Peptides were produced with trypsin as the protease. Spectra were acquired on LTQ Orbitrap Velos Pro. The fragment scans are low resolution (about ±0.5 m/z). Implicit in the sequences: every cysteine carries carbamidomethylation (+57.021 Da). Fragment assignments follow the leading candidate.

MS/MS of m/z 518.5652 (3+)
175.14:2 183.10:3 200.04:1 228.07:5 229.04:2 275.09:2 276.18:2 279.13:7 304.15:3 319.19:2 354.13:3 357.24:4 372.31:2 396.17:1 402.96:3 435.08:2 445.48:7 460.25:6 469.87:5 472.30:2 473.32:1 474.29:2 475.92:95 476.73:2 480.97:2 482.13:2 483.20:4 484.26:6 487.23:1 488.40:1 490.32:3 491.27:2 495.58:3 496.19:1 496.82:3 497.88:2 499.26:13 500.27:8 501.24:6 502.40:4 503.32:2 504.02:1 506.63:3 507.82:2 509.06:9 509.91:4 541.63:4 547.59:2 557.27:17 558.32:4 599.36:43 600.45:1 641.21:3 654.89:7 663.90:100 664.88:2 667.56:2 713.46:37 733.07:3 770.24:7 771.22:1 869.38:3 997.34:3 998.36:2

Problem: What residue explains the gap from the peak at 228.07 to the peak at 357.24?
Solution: The interval measures 129.17 and matches glutamate (E), residue mass 129.04.

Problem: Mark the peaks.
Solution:
663.90  y12++
475.92  y13+++
599.36  y11++
713.46  y13++
557.27  y5+
499.26  b10++
279.13  y5++
484.26  y9++
460.25  y4+
228.07  b3+
357.24  b4+
541.63  y10++
558.32  y5+ iso1
997.34  b10+
547.59  b11++
175.14  y1+
276.18  y2+
998.36  b10+ iso1

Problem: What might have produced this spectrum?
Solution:
  GAVEDDSHADPPSTR [firm]

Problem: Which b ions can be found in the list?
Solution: b3, b4, b10 and b11.

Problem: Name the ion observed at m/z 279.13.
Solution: Peak at m/z 279.13, assigned y5++: the last 5 residues (PPSTR), charge 2+.

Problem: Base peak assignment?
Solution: Assignment for m/z 663.90: y12++, i.e. the last 12 residues (EDDSHADPPSTR), charge 2+.